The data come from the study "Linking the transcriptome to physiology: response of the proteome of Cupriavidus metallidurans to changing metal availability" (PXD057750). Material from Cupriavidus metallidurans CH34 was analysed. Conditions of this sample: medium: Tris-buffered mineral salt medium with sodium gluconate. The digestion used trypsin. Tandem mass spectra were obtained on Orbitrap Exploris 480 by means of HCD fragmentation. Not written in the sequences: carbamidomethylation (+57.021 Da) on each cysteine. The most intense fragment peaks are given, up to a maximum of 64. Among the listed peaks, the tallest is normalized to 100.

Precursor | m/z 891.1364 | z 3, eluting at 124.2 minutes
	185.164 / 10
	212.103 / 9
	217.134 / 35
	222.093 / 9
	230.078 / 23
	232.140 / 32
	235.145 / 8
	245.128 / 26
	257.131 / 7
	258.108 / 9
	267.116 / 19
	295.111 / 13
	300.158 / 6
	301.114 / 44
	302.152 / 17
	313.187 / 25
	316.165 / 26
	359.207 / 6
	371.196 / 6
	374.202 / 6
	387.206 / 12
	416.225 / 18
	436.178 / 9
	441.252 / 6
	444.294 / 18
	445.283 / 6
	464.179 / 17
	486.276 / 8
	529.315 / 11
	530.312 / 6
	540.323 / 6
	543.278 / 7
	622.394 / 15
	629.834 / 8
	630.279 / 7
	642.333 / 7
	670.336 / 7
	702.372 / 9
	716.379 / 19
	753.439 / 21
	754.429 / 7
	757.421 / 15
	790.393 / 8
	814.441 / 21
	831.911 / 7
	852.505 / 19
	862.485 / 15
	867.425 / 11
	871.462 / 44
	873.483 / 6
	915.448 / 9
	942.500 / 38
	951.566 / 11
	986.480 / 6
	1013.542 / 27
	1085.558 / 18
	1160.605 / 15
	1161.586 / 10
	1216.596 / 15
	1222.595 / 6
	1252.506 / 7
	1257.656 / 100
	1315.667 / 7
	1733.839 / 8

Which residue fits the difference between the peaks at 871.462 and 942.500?
The spacing comes out at 71.038. That corresponds to alanine (A), residue mass 71.037.

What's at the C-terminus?
Arginine [R].

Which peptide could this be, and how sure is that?
NDAYPSKPIVMVVPFAAGGPTDVVAR
Posterior probability: 0.99

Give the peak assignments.
1257.656 is y13; 871.462 is y9; 301.114 is b3; 942.500 is y10; 217.134 is PF-CO internal; 1013.542 is y11; 316.165 is PFA internal; 245.128 is PF internal; 313.187 is PSK internal; 230.078 is b2; 814.441 is y8; 1085.558 is b10; 444.294 is y4; 464.179 is b4; 622.394 is PSKPIV internal; 1216.596 is b11; 1160.605 is y12; 757.421 is y7; 387.206 is PFAA internal; 212.103 is GGP internal; 1315.667 is b12; 543.278 is b10^2; 441.252 is PIVM internal; 540.323 is PIVMV internal; 986.480 is b9

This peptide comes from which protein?
Extra-cytoplasmic solute receptor protein (bug, Q1LGF8), residues 96 to 121.

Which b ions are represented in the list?
b2, b3, b4, b9, b10, b11 and b12.